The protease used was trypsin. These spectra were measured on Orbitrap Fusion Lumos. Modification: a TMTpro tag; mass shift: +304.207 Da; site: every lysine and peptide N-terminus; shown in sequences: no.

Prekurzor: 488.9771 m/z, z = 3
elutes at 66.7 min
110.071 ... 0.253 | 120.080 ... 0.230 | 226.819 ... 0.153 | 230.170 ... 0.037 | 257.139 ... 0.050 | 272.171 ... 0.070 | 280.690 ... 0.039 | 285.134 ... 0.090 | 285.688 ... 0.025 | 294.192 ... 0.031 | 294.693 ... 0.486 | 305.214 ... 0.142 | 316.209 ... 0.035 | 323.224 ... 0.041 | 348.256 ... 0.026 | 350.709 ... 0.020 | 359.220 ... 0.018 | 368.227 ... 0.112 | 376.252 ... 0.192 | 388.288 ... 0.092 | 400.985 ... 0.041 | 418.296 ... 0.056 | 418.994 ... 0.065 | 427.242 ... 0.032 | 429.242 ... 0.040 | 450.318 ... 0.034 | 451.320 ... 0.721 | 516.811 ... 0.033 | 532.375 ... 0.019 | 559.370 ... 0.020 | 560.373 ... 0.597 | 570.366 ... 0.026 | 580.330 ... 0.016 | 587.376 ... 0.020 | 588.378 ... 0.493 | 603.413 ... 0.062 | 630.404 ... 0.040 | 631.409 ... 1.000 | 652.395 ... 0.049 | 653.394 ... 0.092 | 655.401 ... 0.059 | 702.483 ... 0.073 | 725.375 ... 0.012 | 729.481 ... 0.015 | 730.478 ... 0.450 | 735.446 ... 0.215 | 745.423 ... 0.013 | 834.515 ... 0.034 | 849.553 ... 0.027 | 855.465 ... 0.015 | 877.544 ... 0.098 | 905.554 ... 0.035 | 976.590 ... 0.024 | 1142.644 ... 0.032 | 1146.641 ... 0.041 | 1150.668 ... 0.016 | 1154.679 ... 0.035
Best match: AIAAVFHK, probability 0.99
Formula: C57[13C]14H115N13[15N]4O15
Monoisotopic mass: 1463.9110 Da
Precursor error: -1.0 ppm
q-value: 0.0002
Residues the ladder does not order: none
Marked peaks:
mz,ion
451.320,y1
588.378,y2
294.693,y2^2
735.446,y3
368.227,y3^2
834.515,y4
905.554,y5
976.590,y6
376.252,b1
560.373,b3
631.409,b4
730.478,b5
877.544,b6
570.366,y2-H2O
348.256,a1
532.375,a3
603.413,a4
702.483,a5
849.553,a6
257.139,internal-FH-CO
285.134,internal-FH
110.071,H immonium
120.080,F immonium
305.214,intact tag